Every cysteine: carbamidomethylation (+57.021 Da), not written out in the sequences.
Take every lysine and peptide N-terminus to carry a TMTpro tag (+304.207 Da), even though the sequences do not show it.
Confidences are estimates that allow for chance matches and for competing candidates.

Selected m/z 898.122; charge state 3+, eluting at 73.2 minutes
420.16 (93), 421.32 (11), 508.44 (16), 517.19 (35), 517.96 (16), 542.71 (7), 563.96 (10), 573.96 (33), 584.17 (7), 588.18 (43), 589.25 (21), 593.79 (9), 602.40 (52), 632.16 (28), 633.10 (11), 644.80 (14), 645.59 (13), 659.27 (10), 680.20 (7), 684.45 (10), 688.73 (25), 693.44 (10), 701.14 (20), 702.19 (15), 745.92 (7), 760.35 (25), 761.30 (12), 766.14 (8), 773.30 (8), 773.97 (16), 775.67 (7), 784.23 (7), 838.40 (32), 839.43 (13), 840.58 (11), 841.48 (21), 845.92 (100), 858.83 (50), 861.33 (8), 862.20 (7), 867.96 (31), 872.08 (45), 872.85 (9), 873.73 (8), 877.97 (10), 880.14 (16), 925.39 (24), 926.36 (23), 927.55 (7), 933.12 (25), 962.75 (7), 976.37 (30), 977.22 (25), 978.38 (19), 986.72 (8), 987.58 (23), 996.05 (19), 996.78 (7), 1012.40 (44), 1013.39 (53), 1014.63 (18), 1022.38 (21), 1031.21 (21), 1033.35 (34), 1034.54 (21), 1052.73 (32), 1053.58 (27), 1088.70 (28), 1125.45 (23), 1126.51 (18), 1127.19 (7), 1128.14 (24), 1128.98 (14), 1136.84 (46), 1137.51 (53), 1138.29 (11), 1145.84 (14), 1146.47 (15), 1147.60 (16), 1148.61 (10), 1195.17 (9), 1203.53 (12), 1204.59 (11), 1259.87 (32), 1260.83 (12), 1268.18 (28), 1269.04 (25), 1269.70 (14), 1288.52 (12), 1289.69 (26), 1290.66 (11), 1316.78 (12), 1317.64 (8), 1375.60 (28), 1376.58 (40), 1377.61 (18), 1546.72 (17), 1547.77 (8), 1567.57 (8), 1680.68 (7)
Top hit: DPDQTDGLGLSYLSSHIAN[+0.9840]VER
Conf.: 75%
Next best: something unlisted 25%
Measured neutral mass: 2691.344 Da
What each peak is:
- 420.16: b1
- 421.32: b1 M+1
- 517.19: b2
- 589.25: y5
- 602.40: b9(2+)
- 632.16: b3
- 633.10: b3 M+1
- 688.73: y12(2+)
- 693.44: b11-H2O(2+)
- 760.35: b4
- 761.30: b4 M+1
- 773.97: y14(2+)
- 858.83: y16(2+)
- 861.33: b5
- 926.36: y8
- 976.37: b6
- 996.05: b16(2+)
- 1013.39: y9
- 1031.21: y19(2+)
- 1033.35: b7
- 1034.54: b7 M+1
- 1052.73: b17(2+)
- 1088.70: y20(2+)
- 1126.51: y10
- 1128.14: y21-H2O(2+)
- 1137.51: y21(2+)
- 1146.47: b8
- 1195.17: b20(2+)
- 1203.53: b9
- 1204.59: b9 M+1
- 1259.87: b21(2+)
- 1289.69: y11
- 1290.66: y11 M+1
- 1376.58: y12
- 1377.61: y12 M+1
- 1546.72: y14
- 1547.77: y14 M+1

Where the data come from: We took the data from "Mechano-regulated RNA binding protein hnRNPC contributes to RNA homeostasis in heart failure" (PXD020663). Sample source (organism): Homo sapiens. Proteolysis: trypsin. Acquired on Orbitrap Fusion Lumos with CID. Fragment m/z values are accurate only to about 0.5.